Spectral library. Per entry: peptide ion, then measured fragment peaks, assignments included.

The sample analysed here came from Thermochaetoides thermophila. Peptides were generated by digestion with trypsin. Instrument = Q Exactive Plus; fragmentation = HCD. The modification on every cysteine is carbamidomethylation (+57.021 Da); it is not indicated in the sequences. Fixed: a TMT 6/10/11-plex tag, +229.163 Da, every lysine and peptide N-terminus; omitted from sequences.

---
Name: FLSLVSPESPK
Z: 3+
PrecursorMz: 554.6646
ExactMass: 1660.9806
peak_mz: [120.080, 147.076, 157.097, 170.081, 173.464, 185.092, 187.107, 198.076, 199.107, 201.087, 218.113, 227.102, 230.170, 237.167, 269.112, 271.678, 280.683, 286.139, 296.123, 314.134, 376.275, 377.238, 384.725, 393.731, 401.165, 437.245, 438.771, 439.274, 473.327, 490.322, 542.350, 559.343, 560.359, 577.354, 605.289, 606.292, 662.443, 671.392, 672.432, 679.373, 680.377, 689.400, 690.440, 704.356, 705.358, 761.512, 763.395, 777.320, 778.324, 786.456, 789.506, 834.436, 839.403, 840.408, 848.544, 858.529, 862.412, 863.412, 873.486, 876.538, 891.406, 911.442, 934.449, 962.442]
relInt: [4, 9, 7, 3, 7, 9, 3, 9, 18, 2, 7, 31, 13, 19, 3, 3, 4, 4, 5, 21, 34, 10, 5, 20, 3, 4, 3, 3, 100, 12, 6, 14, 63, 49, 4, 4, 11, 9, 15, 5, 8, 27, 82, 3, 4, 6, 3, 3, 6, 37, 55, 2, 3, 8, 4, 12, 3, 11, 12, 41, 6, 6, 9, 6]
label: ["imm. F", null, "SP-CO internal", null, null, "SP internal", "VS internal", null, "PE-CO internal", null, null, "PE internal", "tag ion", "y2++", null, "y3-H2O++", "y3++", null, "SPE-H2O internal", "SPE internal", "y1", "b1", "y5-H2O++", "y5++", "SPES internal", "y6++", null, null, "y2", "b2", "y3-H2O", "b3-H2O", "y3", "b3", null, null, "a4", "y4-H2O", "b4-H2O", null, null, "y4", "b4", null, null, "a5", null, null, null, "y5", "b5", null, null, null, "a6", "b6-H2O", null, null, "y6", "b6", null, null, null, null]
Conf.: 0.99

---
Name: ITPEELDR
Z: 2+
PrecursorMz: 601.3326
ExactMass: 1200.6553
peak_mz: [110.071, 112.087, 120.080, 136.075, 158.092, 173.468, 175.118, 227.102, 230.170, 248.180, 255.107, 273.118, 315.258, 343.253, 356.144, 376.275, 386.203, 400.275, 403.229, 444.301, 447.310, 473.329, 475.340, 485.291, 532.270, 540.956, 560.359, 573.357, 574.323, 574.576, 579.319, 592.327, 592.645, 592.832, 617.310, 642.399, 647.390, 659.320, 670.397, 687.407, 713.054, 713.387, 741.339, 757.438, 758.367, 758.443, 771.447, 781.412, 799.438, 815.386, 822.436, 859.414, 897.468, 912.524, 972.497, 1000.514, 1003.511, 1026.530, 1027.549, 1029.521, 1043.535, 1044.534, 1046.543, 1047.542]
relInt: [19, 6, 6, 10, 10, 24, 100, 5, 71, 31, 4, 14, 22, 34, 5, 22, 4, 6, 21, 40, 8, 9, 4, 5, 15, 6, 5, 5, 19, 10, 25, 8, 4, 8, 5, 4, 7, 5, 30, 8, 7, 5, 5, 4, 38, 6, 11, 4, 58, 13, 5, 45, 7, 14, 21, 4, 5, 6, 54, 8, 14, 54, 65, 66]
label: [null, "imm. R-NH3", null, null, "y1-NH3", null, "y1", "PE internal", "tag ion", null, null, "y2-NH3", "a1", "b1", "PEE internal", null, "y3-NH3", null, "y3", "b2", null, null, null, null, "y4", null, null, null, null, null, null, "parent-H2O++", null, "parent-H2O++ iso1", null, "a4", null, null, "b4", null, null, null, "y6-NH3", null, "y6", null, "a5", null, "b5", null, null, "y7", null, "b6", null, null, null, null, "b7", null, null, null, null, null]
Conf.: 0.99

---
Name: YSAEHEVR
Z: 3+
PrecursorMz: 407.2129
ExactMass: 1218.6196
peak_mz: [110.071, 112.087, 115.086, 116.070, 136.075, 158.092, 173.469, 175.119, 183.113, 183.149, 201.123, 221.103, 230.170, 239.114, 248.180, 249.097, 252.635, 257.159, 267.108, 270.647, 274.187, 326.163, 343.717, 348.166, 365.238, 366.176, 367.229, 368.191, 376.275, 378.140, 385.218, 386.200, 393.232, 395.206, 401.209, 403.229, 409.205, 414.201, 450.254, 452.269, 462.254, 473.726, 475.344, 479.258, 480.264, 504.290, 521.291, 523.261, 523.306, 532.329, 533.291, 533.835, 540.288, 550.302, 551.302, 651.319, 652.351, 662.334, 669.330, 679.349, 680.344, 740.369, 809.390, 827.400]
relInt: [100, 4, 3, 5, 12, 13, 4, 37, 4, 3, 6, 8, 26, 5, 36, 10, 3, 4, 16, 44, 56, 7, 3, 5, 9, 3, 3, 5, 9, 5, 11, 8, 28, 3, 7, 69, 8, 4, 3, 10, 13, 3, 4, 3, 70, 5, 3, 6, 30, 3, 8, 4, 47, 3, 61, 7, 28, 3, 13, 2, 71, 5, 3, 13]
label: ["imm. H", "imm. R-NH3", null, null, "imm. Y", "y1-NH3", null, "y1", null, null, null, null, "tag ion", "EH-CO internal", null, "EH-H2O internal", null, "y2-NH3", "EH internal", "y4++", "y2", "y5-H2O++", null, "HEV-H2O internal", "a1", "HEV internal", null, null, null, null, "y3-H2O", "y3-NH3", "b1", null, "parent-H2O+++", "y3", "b5++", "y7++", null, "a2", "b2-H2O", "b6++", null, null, "b2", null, null, "b7++", "a3", null, "b3-H2O", null, "y4", null, "b3", "y5-H2O", "a4", "b4-H2O", "y5", null, "b4", "y6", "y7-H2O", "y7"]
Conf.: 0.99

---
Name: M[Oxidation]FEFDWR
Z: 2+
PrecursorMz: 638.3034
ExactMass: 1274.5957
peak_mz: [110.071, 120.080, 136.075, 149.538, 149.544, 149.550, 149.557, 149.564, 149.570, 149.577, 158.092, 159.091, 173.149, 173.471, 175.119, 230.170, 248.180, 313.206, 315.259, 343.253, 344.170, 361.197, 365.237, 376.275, 406.264, 456.336, 460.274, 473.329, 475.342, 499.316, 499.818, 505.318, 527.374, 563.285, 589.318, 605.805, 606.305, 618.401, 623.293, 653.317, 656.417, 677.303, 682.432, 687.356, 736.386, 747.445, 753.408, 765.376, 779.428, 818.482, 850.415, 851.412, 899.404, 900.396, 915.409, 931.565, 937.978, 1053.480, 1054.477, 1056.488, 1057.488, 1116.688, 1118.693, 1119.697]
relInt: [5, 8, 5, 3, 5, 4, 12, 4, 4, 3, 2, 7, 2, 4, 12, 26, 4, 3, 4, 7, 6, 100, 2, 14, 14, 6, 2, 4, 2, 2, 2, 5, 3, 5, 7, 3, 63, 4, 2, 3, 3, 7, 2, 2, 4, 3, 2, 2, 3, 5, 4, 88, 5, 3, 16, 7, 2, 3, 8, 6, 10, 3, 11, 13]
label: [null, "imm. F", null, null, null, null, null, null, null, null, "y1-NH3", "imm. W", null, null, "y1", "tag ion", null, null, null, null, "y2-NH3", "y2", null, null, null, null, "b2-CH4SO", null, null, null, null, null, null, null, "b3-CH4SO", null, "parent-CH4SO++", null, "y4", "b3", null, null, null, null, "b4-CH4SO", null, null, null, null, null, null, "b5-CH4SO", "y6", null, "b5", null, null, null, null, null, null, null, null, null]
Conf.: 0.98

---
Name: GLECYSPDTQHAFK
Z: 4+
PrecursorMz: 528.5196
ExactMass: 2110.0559
peak_mz: [110.071, 120.081, 133.043, 136.075, 143.117, 173.467, 230.170, 257.170, 321.705, 365.237, 366.221, 373.706, 376.275, 391.546, 400.274, 442.190, 446.244, 463.307, 480.776, 484.258, 490.261, 497.769, 498.020, 498.270, 501.323, 502.272, 502.522, 502.773, 513.335, 523.343, 538.289, 544.604, 546.343, 551.255, 559.328, 579.253, 586.815, 587.370, 594.383, 598.338, 604.331, 617.987, 621.829, 622.334, 630.331, 650.288, 651.853, 660.356, 661.353, 665.849, 674.363, 688.371, 689.347, 700.381, 706.320, 706.884, 712.915, 713.410, 716.374, 731.439, 746.406, 824.415, 851.428, 852.412]
relInt: [10, 4, 10, 57, 6, 6, 12, 4, 7, 19, 8, 7, 29, 5, 12, 4, 7, 17, 6, 9, 4, 4, 20, 22, 4, 13, 100, 95, 6, 21, 6, 5, 5, 4, 10, 5, 43, 5, 25, 21, 13, 5, 4, 27, 15, 4, 6, 6, 9, 12, 6, 24, 40, 4, 10, 4, 4, 5, 8, 19, 11, 4, 4, 9]
label: ["imm. H", "imm. F", "imm. C(cam)", "imm. Y", null, null, "tag ion", null, null, null, "y4++", null, "y1", "y8+++", "b2", "PDTQ internal", null, null, "y6++", null, null, null, null, null, "a3", null, null, null, null, "y2", "y7++", null, null, null, null, "PDTQH internal", "y8++", null, "y3", null, null, null, null, null, "y9++", "PDTQHA internal", null, null, "a4", null, null, null, "b4", null, null, null, null, null, null, "y4", null, "a5", null, "b5"]
Conf.: 0.99

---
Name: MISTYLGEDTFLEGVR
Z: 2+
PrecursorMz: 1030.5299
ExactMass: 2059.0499
peak_mz: [114.503, 114.508, 114.558, 114.564, 114.614, 114.619, 120.080, 158.092, 173.149, 173.467, 175.119, 188.160, 230.170, 248.180, 314.182, 331.208, 333.215, 343.254, 345.196, 361.210, 376.275, 443.223, 446.299, 460.251, 474.294, 533.332, 534.340, 561.326, 573.334, 618.347, 634.378, 644.363, 661.828, 662.374, 670.833, 689.366, 720.400, 797.440, 802.450, 807.425, 821.451, 825.436, 885.559, 901.520, 936.478, 938.521, 995.541, 1008.517, 1013.018, 1021.525, 1032.624, 1065.514, 1122.539, 1124.578, 1161.668, 1177.632, 1235.624, 1239.609, 1340.660, 1398.687, 1487.728, 1499.735, 1586.767, 1699.853]
relInt: [11, 5, 14, 7, 9, 4, 11, 7, 5, 17, 31, 5, 82, 4, 7, 50, 36, 4, 5, 100, 19, 5, 17, 7, 58, 4, 5, 35, 7, 4, 9, 12, 4, 39, 7, 6, 7, 13, 9, 13, 94, 49, 13, 9, 20, 38, 13, 15, 5, 22, 6, 7, 47, 14, 6, 8, 30, 31, 9, 20, 7, 15, 32, 12]
label: [null, null, null, null, null, null, "imm. F", "y1-NH3", null, null, "y1", null, "tag ion", null, "y3-NH3", "y3", "a1", null, null, "b1", null, "y4-NH3", "a2", "y4", "b2", "a3", null, "b3", "y5", null, "a4", "b4-H2O", null, "b4", null, null, "y6", "a5", null, "b5-H2O", "y7", "b5", null, null, "y8", "b6", "b7", null, null, "parent-H2O++", null, "y9", "y10", "b8", null, null, "y11", "b9", "b10", "y12", "b11", "y13", "y14", "y15"]
Conf.: 0.99